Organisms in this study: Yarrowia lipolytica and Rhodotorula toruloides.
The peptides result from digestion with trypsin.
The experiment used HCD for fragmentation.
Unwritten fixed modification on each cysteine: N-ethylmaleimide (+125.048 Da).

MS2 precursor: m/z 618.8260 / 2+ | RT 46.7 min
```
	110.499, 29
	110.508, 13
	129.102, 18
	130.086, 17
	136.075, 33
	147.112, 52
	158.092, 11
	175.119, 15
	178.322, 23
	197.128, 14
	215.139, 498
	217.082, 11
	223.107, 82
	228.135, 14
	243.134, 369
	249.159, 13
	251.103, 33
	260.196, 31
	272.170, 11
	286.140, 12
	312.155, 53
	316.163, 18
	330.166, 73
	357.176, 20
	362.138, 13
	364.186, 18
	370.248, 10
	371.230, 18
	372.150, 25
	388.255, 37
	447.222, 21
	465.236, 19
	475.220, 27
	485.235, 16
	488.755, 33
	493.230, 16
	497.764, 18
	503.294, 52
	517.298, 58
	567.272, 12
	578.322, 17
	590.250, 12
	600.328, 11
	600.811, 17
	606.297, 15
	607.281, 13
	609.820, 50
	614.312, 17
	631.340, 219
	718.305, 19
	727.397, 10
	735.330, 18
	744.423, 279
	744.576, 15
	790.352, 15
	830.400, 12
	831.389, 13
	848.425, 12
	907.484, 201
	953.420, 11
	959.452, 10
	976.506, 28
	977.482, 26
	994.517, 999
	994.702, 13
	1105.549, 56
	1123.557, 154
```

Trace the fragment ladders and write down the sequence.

Precursor neutral mass is 1235.637 Da (m/z 618.8260, charge state 2+).

y ions, from the C-terminus, starting at water plus a proton (19.018):
y1 147.112: +128.094 = K
y2 260.196: +113.084 = L/I
y3 388.255: +128.059 = Q
y4 517.298: +129.043 = E
y5 631.340: +114.042 = N
y6 744.423: +113.083 = L/I
y7 907.484: +163.061 = Y
y8 994.517: +87.033 = S
y9 1123.557: +129.040 = E
The last y ion falls 113.09 short of MH+, which corresponds to L/I

The b-ion series, read from the N-terminus, with a start of 1.007 (one proton):
b2 243.134: +242.127 = a gap consistent with E + L/I, or K + N
b3 330.166: +87.032 = S
b4 493.230: +163.064 = Y

The sequence assigned to this spectrum is LESYLNEQIK, and its computed mass is 1235.640 Da. The mass differences alone cannot distinguish L from I.

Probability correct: 99%
Fragment assignments:
ion	m/z
y1	147.112
y2	260.196
y3	388.255
y4	517.298
y5	631.340
y6	744.423
y7	907.484
y8	994.517
y8^2+	497.764
y9	1123.557
b2	243.134
b3	330.166
b4	493.230
y1-H2O	129.102
y1-NH3	130.086
y3-NH3	371.230
y5-NH3	614.312
y6-NH3	727.397
y8-H2O	976.506
y8-H2O^2+	488.755
y9-H2O	1105.549
b3-H2O	312.155
b4-H2O	475.220
b7-H2O	831.389
b8-H2O	959.452
a2	215.139
a4	465.236
precursor-H2O^2+	609.820
int(ES)	217.082
int(SY-CO)	223.107
int(LN)	228.135
int(SY)	251.103
int(LNE)	357.176
int(SYL)	364.186
int(NEQ)	372.150
int(LNEQ)	485.235
imm Y	136.075